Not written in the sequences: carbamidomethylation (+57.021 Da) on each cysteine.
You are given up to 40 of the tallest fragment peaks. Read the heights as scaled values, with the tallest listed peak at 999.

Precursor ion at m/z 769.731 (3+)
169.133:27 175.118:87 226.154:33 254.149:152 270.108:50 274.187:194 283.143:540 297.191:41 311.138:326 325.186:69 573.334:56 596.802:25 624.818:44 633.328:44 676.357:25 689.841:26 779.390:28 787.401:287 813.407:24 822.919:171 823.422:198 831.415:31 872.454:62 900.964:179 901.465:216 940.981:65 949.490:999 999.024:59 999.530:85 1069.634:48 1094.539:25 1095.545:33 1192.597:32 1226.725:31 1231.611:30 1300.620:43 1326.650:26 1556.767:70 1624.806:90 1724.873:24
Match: FYVPGVAPVEFNREEAVEVR
Conf.: 0.99
Formula: C106H159N27O31
Calculated mass: 2306.1695 Da
Matched intensity: 87%
Backbone bonds with an ion: 11 of 19
Protein: Transmembrane 9 superfamily member (MEDL_4749, A0A8S3Q065)
Observed mass: 2306.171 Da
Order not fixed by the main ion series: F1-Y2, P8-E10, F11-R13, A16-E18
Peak labels:
175.118 → y(1)
254.149 → int. VPG
274.187 → y(2)
283.143 → a(2)
311.138 → b(2)
325.186 → int. PGVA
573.334 → y(5)
624.818 → y(10)++
633.328 → y(17)+++
787.401 → y(13)++
813.407 → y(7)-H2O
822.919 → y(14)++
823.422 → y(14)++ iso1
831.415 → y(7)
872.454 → y(15)++
900.964 → y(16)++
901.465 → y(16)++ iso1
940.981 → y(17)-NH3++
949.490 → y(17)++
999.024 → y(18)++
999.530 → y(18)++ iso1
1231.611 → y(10)-NH3
1556.767 → y(13)-NH3

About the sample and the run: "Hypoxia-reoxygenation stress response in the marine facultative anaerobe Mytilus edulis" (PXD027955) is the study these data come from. organism=Mytilus edulis. The protease here was trypsin. What were the spectra measured on? Q Exactive.